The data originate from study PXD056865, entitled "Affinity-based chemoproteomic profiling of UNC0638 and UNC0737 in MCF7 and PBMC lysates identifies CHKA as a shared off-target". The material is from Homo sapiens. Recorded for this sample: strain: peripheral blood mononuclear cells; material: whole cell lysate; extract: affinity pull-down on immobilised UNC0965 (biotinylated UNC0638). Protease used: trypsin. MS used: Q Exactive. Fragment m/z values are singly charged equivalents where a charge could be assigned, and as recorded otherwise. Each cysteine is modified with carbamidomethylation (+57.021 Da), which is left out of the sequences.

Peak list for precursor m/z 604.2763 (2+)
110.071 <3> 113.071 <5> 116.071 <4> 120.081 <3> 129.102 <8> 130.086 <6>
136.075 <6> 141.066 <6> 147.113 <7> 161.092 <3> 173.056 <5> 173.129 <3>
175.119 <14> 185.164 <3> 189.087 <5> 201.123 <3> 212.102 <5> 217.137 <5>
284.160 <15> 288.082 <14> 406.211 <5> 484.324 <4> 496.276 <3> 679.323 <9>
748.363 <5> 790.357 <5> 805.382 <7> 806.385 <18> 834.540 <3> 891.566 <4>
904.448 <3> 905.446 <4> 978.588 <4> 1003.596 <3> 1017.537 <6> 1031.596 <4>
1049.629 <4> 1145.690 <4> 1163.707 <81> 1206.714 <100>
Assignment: DGDLQCLCVK
How sure: fairly high, 85%
Also possible: something else [very low, 15%]
PTMs: only the fixed ones; Elemental formula: C48H82N14O18S2; Backbone bonds with an ion: 5 of 9; Measured neutral mass: 1206.538 Da; Cleavage: one end was not made by the enzyme; Residues whose order the peaks leave open: D1-G2, L4-Q5, C6-L7, C8-V9
Labelled peaks: 129.10 = y1-18, 130.09 = y1-17, 147.11 = y1, 173.06 = b2, 288.08 = b3, 406.21 = y3, 679.32 = y5, 790.36 = y6-17